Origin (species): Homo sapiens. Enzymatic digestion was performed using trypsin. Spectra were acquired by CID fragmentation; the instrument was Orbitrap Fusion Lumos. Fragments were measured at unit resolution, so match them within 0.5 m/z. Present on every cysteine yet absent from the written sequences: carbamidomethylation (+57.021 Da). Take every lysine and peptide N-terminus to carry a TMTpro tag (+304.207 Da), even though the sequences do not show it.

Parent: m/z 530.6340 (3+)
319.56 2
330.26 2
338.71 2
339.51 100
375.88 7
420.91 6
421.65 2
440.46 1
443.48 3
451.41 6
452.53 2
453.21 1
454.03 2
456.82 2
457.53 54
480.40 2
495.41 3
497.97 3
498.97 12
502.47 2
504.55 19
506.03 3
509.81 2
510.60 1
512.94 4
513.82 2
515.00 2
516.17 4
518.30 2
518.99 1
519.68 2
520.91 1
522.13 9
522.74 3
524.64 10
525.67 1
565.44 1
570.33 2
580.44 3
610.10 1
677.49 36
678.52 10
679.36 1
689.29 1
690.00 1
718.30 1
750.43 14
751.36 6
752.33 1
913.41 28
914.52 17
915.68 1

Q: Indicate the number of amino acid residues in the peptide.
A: It contains 8 residues.

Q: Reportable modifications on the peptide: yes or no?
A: None.

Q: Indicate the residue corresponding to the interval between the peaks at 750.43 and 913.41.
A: A difference of 162.98 is observed; it matches tyrosine (Y), residue mass 163.06.

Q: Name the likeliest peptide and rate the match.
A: LTCAYPEK (0.99)

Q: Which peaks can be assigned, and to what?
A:
339.51 → y3++
375.88 → b4++
420.91 → y4++
451.41 → y1
452.53 → y1 13C
457.53 → b5++
506.03 → b6++
524.64 → precursor-H2O+++
570.33 → b7++
580.44 → y2
677.49 → y3
678.52 → y3 13C
750.43 → b4
751.36 → b4 13C
913.41 → b5
914.52 → b5 13C

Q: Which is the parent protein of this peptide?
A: Trophoblast glycoprotein (TPBG, Q13641), residues 321 to 328.

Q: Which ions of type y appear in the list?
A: y1, y2, y3 and y4.